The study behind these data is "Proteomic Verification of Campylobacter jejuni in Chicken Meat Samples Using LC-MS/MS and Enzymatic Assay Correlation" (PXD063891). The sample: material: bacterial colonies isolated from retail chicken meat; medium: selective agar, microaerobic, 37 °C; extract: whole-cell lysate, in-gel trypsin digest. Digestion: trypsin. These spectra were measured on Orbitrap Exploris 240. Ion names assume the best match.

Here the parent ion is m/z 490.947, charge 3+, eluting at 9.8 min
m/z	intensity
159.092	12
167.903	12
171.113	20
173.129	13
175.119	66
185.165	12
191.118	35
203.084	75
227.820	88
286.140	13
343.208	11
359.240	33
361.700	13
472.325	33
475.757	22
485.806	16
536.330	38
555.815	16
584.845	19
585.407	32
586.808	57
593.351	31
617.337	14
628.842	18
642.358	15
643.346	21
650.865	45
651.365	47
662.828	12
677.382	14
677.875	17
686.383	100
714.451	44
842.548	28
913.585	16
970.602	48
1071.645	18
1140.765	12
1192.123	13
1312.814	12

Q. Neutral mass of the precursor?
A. In daltons, 1469.819, from (m/z − 1.00728) × 3.

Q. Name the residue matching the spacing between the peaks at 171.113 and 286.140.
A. For a gap of 115.027, the match is aspartate (D), with residue mass 115.027.

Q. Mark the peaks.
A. 175.119 = y1; 359.240 = y3; 472.325 = y4; 585.407 = y5; 714.451 = y6; 842.548 = y7; 913.585 = y8; 970.602 = y9; 485.806 = y9++; 1071.645 = y10; 536.330 = y10++; 593.351 = y11++; 650.865 = y12++; 686.383 = y13++; 171.113 = b2; 286.140 = b3; 642.358 = y12-NH3++; 677.382 = y13-H2O++; 677.875 = y13-NH3++; 651.365 = y12++ isotope

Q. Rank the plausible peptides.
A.
1. VADNTGAKEILAIR (near certain)

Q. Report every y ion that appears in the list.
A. y1, y3, y4, y5, y6, y7, y8, y9, y10, y11, y12 and y13.